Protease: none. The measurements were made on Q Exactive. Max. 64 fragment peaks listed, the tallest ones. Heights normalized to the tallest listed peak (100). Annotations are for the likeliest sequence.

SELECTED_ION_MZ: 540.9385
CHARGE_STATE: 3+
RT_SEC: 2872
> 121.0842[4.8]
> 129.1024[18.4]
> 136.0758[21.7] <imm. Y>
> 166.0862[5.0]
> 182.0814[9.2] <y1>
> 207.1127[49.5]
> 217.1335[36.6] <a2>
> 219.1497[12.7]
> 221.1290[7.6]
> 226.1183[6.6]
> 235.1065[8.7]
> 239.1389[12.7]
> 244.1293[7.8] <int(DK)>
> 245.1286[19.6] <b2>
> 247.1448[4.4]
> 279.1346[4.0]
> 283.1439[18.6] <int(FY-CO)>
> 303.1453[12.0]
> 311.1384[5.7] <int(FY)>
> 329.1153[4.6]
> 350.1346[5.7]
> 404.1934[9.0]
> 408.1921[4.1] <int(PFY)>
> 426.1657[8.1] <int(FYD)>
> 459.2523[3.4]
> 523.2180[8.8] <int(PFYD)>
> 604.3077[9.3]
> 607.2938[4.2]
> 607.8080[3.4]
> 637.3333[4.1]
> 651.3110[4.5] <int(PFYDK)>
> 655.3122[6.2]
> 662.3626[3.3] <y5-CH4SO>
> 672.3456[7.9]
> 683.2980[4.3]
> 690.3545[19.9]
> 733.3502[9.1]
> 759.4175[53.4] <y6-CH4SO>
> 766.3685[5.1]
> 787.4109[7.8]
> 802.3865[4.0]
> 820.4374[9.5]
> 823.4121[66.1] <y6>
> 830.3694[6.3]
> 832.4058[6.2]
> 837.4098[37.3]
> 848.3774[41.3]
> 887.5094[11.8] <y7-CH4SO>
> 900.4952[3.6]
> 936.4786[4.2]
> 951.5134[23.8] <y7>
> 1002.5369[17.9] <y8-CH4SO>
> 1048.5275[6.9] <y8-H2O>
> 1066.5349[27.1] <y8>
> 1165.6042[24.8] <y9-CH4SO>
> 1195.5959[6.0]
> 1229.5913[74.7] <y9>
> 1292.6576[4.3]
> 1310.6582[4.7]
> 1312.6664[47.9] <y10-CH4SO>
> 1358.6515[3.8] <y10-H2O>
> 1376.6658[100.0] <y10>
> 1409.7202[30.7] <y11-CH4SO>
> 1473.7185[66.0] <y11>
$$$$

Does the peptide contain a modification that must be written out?
Yes, specifically oxidation on M8.

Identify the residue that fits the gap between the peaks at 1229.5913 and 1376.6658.
The distance between the peaks is 147.0745, which fits the residue mass of phenylalanine (F), 147.0684.

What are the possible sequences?
FPFYDKPM(+15.99)RIQY
Probability correct: 99%
Further peaks fit a co-eluting peptide: SFDETVTHF/2 at m/z 541.75, with y1 166.09, b2 235.11, y2 303.15, b3 350.13, y3 404.19, y5 604.31, y6 733.35, y7 848.38